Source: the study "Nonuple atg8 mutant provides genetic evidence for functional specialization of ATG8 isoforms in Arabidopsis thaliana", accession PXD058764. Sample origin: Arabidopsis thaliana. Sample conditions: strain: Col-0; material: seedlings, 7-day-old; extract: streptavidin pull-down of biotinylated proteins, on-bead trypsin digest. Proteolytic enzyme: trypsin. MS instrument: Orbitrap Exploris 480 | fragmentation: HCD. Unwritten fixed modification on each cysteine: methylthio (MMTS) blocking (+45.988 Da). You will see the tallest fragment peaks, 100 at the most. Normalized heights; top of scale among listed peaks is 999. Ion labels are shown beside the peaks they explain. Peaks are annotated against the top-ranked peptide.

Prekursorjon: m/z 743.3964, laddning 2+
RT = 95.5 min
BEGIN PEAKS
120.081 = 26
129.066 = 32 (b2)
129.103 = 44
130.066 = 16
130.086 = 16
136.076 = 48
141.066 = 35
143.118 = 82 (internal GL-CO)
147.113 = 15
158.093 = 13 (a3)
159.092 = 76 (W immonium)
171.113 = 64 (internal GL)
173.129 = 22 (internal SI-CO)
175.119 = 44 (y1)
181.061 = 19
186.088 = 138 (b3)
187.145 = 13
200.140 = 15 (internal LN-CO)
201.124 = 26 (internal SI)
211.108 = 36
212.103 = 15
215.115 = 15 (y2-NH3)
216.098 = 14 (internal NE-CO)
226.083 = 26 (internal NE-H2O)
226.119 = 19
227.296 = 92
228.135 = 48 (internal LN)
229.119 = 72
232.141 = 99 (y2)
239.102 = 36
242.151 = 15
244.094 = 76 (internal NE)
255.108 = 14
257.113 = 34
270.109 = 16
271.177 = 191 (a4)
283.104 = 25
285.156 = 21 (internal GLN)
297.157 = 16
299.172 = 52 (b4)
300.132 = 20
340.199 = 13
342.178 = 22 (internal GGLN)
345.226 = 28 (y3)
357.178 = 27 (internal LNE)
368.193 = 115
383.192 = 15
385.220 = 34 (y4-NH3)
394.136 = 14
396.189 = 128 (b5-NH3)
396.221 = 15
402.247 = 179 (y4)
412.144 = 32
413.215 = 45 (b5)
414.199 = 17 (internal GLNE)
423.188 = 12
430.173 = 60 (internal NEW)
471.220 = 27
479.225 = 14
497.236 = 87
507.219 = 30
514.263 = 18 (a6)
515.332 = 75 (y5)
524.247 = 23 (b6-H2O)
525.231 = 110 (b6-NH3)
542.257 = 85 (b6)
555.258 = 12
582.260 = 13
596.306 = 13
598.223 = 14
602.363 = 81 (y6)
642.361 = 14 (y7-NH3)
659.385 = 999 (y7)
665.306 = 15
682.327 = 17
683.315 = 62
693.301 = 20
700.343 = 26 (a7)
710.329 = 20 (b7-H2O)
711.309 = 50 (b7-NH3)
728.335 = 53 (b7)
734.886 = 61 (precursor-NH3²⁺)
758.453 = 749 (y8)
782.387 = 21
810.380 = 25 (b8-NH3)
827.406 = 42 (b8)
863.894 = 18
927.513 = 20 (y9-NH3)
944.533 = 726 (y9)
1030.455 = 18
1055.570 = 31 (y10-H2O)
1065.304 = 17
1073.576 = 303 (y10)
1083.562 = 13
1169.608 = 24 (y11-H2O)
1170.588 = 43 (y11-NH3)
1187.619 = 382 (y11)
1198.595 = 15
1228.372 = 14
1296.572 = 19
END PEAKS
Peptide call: AGGLNEWVGSIGLGR
Chance of being right: 99%
Chemical formula: C65H104N20O20
Calculated mass: 1484.7736 Da
Mass error: +3.1 ppm
Bonds covered: 13 of 14
Precursor neutral mass: 1484.778 Da
Order taken from the database: A1-G2